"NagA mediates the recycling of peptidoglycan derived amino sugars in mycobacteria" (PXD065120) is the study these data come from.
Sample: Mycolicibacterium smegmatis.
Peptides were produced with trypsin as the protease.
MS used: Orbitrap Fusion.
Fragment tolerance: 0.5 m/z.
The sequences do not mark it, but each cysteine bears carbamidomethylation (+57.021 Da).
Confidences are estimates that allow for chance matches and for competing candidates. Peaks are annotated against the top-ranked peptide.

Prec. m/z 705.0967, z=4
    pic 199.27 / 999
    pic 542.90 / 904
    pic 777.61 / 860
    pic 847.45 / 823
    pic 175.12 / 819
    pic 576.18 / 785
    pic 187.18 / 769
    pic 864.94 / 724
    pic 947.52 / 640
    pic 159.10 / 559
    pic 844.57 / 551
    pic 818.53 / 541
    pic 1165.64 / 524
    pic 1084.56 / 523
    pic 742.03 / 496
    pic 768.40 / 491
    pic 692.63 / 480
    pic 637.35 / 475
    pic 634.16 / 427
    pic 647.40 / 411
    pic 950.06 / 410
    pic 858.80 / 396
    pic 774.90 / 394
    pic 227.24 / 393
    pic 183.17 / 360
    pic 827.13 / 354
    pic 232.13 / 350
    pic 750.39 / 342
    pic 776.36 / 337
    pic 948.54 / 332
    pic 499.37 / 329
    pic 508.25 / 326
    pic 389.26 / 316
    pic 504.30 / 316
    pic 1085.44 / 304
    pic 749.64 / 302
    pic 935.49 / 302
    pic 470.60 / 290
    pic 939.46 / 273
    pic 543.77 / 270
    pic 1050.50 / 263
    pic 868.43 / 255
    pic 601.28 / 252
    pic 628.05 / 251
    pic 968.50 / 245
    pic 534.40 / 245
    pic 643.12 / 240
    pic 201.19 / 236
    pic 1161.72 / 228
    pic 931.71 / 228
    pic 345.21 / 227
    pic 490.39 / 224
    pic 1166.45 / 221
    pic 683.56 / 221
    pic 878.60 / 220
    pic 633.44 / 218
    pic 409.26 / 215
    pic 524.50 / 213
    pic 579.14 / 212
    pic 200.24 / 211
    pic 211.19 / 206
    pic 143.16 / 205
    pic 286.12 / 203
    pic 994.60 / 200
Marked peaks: 175.12 [y1], 199.27 [a2], 227.24 [b2], 389.26 [y3], 504.30 [y4], 542.90 [y10^2], 628.05 [y12^2], 683.56 [y13-H2O^2], 692.63 [y13^2], 742.03 [y14^2], 750.39 [b7], 777.61 [y15^2], 818.53 [y8], 827.13 [y16^2], 847.45 [b8-H2O], 947.52 [y9], 948.54 [y9+i], 994.60 [b9], 1084.56 [y10], 1085.44 [y10+i], 1165.64 [b11], 1166.45 [b11+i]
Candidate peptides:
1) LLASLHDDEGNVAVEGLHEATAADVDR - high, 99%
Mods: none
Calculated mass: 2816.3577 Da
Precursor error: +0.0 ppm
Bond coverage: 14 of 26
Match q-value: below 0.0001
Order not shown by the fragments: A3-D7, D8-E9, G10-N11, G16-L17, A20-A23, V25-D26